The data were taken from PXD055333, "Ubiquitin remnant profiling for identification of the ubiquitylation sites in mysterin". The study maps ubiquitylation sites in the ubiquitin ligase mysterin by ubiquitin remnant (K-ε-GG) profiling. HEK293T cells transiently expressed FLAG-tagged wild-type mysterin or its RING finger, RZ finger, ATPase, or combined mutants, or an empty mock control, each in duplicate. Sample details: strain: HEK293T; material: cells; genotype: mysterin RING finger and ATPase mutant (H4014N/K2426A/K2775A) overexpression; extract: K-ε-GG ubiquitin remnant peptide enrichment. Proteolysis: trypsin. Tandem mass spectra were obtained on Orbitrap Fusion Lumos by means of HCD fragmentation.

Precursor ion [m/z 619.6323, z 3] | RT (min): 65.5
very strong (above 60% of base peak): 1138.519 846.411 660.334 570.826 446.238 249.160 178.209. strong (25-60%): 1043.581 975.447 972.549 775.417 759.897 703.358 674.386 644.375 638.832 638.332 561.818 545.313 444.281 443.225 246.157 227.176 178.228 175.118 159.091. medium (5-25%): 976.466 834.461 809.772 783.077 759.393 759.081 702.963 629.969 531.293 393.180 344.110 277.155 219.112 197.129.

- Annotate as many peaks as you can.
  175.118 y1 +R | 246.157 y2 +A | 446.238 y4 +AE | 545.313 y5 +V | 660.334 y6 +D | 846.411 y7 +W | 975.447 y8 +E | 1138.519 y9 +Y | 277.155 b2 +YL | 249.160 a2 | 443.225 AEK[GG] internal | 159.091 W immonium

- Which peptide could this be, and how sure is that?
  YLAEK[GG]YEWDVAEAR (secure)

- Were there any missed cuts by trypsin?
  Zero missed sites.

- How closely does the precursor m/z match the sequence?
  Referenced to the computed m/z of 619.6320, the error is +0.5 ppm.

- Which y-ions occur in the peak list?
  y1, y2, y4, y5, y6, y7, y8 and y9.